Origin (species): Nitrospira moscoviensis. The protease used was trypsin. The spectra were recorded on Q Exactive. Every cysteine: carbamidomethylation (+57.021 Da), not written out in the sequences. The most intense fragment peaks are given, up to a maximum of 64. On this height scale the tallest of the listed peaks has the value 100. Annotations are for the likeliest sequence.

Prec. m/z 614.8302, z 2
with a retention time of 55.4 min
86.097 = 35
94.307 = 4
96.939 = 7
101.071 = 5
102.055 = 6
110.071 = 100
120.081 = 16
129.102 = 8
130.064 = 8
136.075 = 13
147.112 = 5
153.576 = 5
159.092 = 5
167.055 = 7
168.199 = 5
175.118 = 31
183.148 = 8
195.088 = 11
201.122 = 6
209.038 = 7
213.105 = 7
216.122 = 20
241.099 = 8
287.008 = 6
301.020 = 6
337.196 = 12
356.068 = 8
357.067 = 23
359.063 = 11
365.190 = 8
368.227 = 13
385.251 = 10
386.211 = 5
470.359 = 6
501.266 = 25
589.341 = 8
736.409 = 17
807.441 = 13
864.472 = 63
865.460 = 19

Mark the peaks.
86.10 -> L/I immonium, 110.07 -> H immonium, 120.08 -> F immonium, 175.12 -> y1, 195.09 -> int. HG, 337.20 -> a4, 365.19 -> b4, 368.23 -> y3-NH3, 385.25 -> y3, 501.27 -> y9++, 589.34 -> y5, 736.41 -> y6, 807.44 -> y7, 864.47 -> y8

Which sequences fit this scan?
GGLHGAFGFPIR (confidence 0.99)

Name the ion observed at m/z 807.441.
The peak at m/z 807.441 is assigned to y7, which represents the last 7 residues (AFGFPIR), charge 1+.

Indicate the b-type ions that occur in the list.
b4.